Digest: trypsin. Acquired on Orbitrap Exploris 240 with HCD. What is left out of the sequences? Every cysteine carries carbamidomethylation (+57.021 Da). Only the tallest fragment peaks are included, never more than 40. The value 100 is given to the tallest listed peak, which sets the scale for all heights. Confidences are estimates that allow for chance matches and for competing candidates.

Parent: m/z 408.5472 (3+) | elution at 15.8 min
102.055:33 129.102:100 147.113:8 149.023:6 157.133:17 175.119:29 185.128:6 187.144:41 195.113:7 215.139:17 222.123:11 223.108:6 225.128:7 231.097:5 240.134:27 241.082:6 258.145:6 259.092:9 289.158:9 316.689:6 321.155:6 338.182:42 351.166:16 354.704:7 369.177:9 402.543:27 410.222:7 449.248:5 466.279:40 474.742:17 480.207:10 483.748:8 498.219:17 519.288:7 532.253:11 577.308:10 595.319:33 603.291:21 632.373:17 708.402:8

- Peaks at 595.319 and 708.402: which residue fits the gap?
  The gap comes to 113.083. The residue that fits is leucine or isoleucine (L/I), residue mass 113.084.

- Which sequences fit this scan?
    EKEEIEKYR (confident, 99%)

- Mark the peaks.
  338.182 → y2
466.279 → y3
102.055 → a1
595.319 → y4
175.119 → y1
402.543 → prec-H2O³⁺
240.134 → b2-H2O
474.742 → y7-H2O²⁺
498.219 → b4-H2O
577.308 → y4-H2O
259.092 → int. EE
369.177 → b3-H2O
289.158 → y4-H2O²⁺
708.402 → y5
483.748 → y7²⁺
410.222 → y6-H2O²⁺
225.128 → y3-NH3²⁺
354.704 → y5²⁺
241.082 → int. EE-H2O
258.145 → b2
321.155 → y2-NH3
231.097 → int. EE-CO
449.248 → y3-NH3

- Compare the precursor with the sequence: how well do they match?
  Calculated m/z 408.5471 implies an error of +0.3 ppm.

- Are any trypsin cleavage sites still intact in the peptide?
  Number missed: 2, directly after K2 and K7.

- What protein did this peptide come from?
  Pre-mRNA-processing factor 6 (PRPF6, O94906), residues 124 to 132.